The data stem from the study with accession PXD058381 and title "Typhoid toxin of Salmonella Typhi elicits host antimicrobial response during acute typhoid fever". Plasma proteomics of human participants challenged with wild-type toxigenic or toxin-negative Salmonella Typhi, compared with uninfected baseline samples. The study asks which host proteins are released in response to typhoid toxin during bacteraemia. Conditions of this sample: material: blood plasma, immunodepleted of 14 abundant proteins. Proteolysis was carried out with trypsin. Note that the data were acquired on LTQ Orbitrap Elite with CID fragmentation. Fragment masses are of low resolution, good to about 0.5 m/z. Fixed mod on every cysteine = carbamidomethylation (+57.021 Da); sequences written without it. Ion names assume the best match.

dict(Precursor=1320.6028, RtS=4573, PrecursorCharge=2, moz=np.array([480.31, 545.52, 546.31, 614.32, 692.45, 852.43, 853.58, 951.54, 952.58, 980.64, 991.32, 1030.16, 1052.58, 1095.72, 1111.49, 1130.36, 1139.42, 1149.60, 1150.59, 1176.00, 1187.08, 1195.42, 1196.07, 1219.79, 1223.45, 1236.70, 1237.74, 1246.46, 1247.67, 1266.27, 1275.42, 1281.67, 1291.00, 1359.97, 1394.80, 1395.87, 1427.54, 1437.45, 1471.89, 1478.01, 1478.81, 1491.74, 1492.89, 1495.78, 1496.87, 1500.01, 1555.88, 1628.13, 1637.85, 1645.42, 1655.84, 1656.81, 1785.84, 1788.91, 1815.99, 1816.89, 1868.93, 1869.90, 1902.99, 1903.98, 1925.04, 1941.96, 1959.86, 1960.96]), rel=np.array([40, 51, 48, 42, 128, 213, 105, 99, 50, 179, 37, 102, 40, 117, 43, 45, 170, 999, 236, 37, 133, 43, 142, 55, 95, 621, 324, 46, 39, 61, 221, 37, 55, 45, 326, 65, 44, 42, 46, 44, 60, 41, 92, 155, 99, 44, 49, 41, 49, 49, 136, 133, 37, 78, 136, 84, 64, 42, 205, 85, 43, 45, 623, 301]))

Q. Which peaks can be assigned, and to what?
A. {"545.52": "y4", "692.45": "y5", "852.43": "y6", "951.54": "y7", "1052.58": "y8", "1149.60": "y9", "1236.70": "y10", "1394.80": "y12", "1495.78": "y13", "1655.84": "y14", "1815.99": "y15", "1902.99": "y16", "1959.86": "y17", "980.64": "y17++", "1030.16": "y18++", "1095.72": "y19++", "1139.42": "y20++", "1246.46": "b11", "1491.74": "b14", "1788.91": "b17", "1219.79": "y10-NH3", "1478.81": "y13-NH3", "1637.85": "y14-H2O", "1941.96": "y17-H2O", "853.58": "y6 isotope", "952.58": "y7 isotope", "1150.59": "y9 isotope", "1237.74": "y10 isotope", "1395.87": "y12 isotope", "1496.87": "y13 isotope", "1656.81": "y14 isotope", "1816.89": "y15 isotope", "1903.98": "y16 isotope", "1960.96": "y17 isotope"}

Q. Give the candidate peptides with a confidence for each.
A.
1. SYLSMVGSCCTSASPTVCFLKER (0.99)

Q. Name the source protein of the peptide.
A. Vitamin D-binding protein (GC, P02774), residues 181 to 203.

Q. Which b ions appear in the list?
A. b11, b14 and b17.

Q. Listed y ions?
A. y4, y5, y6, y7, y8, y9, y10, y12, y13, y14, y15, y16, y17, y18, y19 and y20.